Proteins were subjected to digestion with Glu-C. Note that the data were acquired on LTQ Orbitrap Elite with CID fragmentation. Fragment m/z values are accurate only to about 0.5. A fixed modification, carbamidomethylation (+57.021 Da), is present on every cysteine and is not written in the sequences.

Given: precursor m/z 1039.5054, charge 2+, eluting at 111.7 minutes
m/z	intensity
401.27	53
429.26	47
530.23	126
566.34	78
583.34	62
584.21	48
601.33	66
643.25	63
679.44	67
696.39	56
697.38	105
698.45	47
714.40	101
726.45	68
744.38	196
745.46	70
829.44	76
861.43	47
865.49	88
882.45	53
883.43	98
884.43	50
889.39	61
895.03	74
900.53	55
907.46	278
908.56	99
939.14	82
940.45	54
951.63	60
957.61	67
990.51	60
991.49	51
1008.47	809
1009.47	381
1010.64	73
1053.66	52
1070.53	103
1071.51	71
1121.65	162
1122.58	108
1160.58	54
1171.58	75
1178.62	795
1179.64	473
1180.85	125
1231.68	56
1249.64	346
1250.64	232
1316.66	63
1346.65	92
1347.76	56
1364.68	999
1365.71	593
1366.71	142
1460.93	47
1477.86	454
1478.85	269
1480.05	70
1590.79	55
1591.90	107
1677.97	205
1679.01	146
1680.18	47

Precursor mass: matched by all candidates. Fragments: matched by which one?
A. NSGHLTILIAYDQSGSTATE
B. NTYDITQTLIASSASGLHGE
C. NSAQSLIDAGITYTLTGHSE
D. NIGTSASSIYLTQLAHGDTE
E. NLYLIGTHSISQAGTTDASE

Final answer: C, NSAQSLIDAGITYTLTGHSE.

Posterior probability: 99%
Peaks accounted for: y4 (429.26), y5 (530.23), y6 (643.25), y7 (744.38), y8 (907.46), y9 (1008.47), y10 (1121.65), y11 (1178.62), y12 (1249.64), y13 (1364.68), y14 (1477.86), y15 (1590.79), y16 (1677.97), y18^2 (939.14), b4 (401.27), b6 (601.33), b7 (714.40), b8 (829.44), b9 (900.53), b10 (957.61), b11 (1070.53), b12 (1171.58), y7-18 (726.45), y8-18 (889.39), y9-18 (990.51), y11-18 (1160.58), y12-18 (1231.68), y13-18 (1346.65), b6-18 (583.34), b7-18 (696.39), b7-17 (697.38), b9-18 (882.45), b9-17 (883.43), b10-17 (940.45), b11-17 (1053.66), b13-18 (1316.66), b7-17 13C (698.45), y7 13C (745.46), b9-17 13C (884.43), y8 13C (908.56), y9 13C (1009.47), b11 13C (1071.51), y10 13C (1122.58), y11 13C (1179.64), y12 13C (1250.64), y13-18 13C (1347.76), y13 13C (1365.71), y14 13C (1478.85), y16 13C (1679.01)